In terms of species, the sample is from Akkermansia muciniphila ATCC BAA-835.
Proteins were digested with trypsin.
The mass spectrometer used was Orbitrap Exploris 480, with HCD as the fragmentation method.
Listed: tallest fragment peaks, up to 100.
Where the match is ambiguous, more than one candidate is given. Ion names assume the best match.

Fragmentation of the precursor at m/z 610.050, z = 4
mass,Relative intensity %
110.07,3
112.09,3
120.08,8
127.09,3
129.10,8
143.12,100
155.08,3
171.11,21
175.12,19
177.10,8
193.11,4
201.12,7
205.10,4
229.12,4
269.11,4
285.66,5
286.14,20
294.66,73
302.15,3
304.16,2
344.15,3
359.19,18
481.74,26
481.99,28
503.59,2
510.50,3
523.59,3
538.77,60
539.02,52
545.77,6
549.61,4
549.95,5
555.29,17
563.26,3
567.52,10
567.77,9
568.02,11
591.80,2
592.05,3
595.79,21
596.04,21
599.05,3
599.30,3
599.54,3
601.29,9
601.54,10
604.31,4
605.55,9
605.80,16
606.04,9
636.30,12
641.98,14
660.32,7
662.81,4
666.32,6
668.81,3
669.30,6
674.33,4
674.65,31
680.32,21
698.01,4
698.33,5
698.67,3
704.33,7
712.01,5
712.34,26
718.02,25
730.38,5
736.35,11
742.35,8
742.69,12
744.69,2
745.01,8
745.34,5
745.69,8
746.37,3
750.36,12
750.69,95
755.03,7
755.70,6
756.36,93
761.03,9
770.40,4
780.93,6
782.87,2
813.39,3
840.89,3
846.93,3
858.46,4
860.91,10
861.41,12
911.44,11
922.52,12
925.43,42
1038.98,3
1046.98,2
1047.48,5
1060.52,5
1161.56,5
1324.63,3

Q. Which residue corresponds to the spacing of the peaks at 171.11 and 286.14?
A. It works out to 115.03, which fits aspartate (D) (residue mass 115.03).

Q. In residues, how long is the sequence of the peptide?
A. Number of residues: 19.

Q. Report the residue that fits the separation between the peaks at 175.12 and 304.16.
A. gap=129.04; residue=glutamate (E); residue mass=129.04

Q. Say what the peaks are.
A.
175.12,y(1)
304.16,y(2)
294.66,y(4)²⁺
359.19,y(5)²⁺
545.77,y(8)²⁺
555.29,y(12)³⁺
641.98,y(14)³⁺
680.32,y(15)³⁺
718.02,y(16)³⁺
538.77,y(16)⁴⁺
756.36,y(17)³⁺
567.52,y(17)⁴⁺
595.79,y(18)⁴⁺
171.11,b(2)
286.14,b(3)
674.33,b(11)²⁺
860.91,b(14)²⁺
925.43,b(15)²⁺
712.01,b(17)³⁺
755.03,b(18)³⁺
285.66,y(4)-H2O²⁺
143.12,a(2)
605.55,parent-H2O⁴⁺
605.80,parent-NH3⁴⁺
201.12,LD-CO internal
229.12,LD internal
344.15,DID internal
112.09,imm(R-NH3)
120.08,imm(F)
539.02,y(16)⁴⁺ iso1
567.77,y(17)⁴⁺ iso1
568.02,y(17)⁴⁺ iso2
596.04,y(18)⁴⁺ iso1
606.04,parent-NH3⁴⁺ iso1
861.41,b(14)²⁺ iso1

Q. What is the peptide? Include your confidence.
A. GLDIDMERFNRLMEEQRER
Confidence: very strong, 99%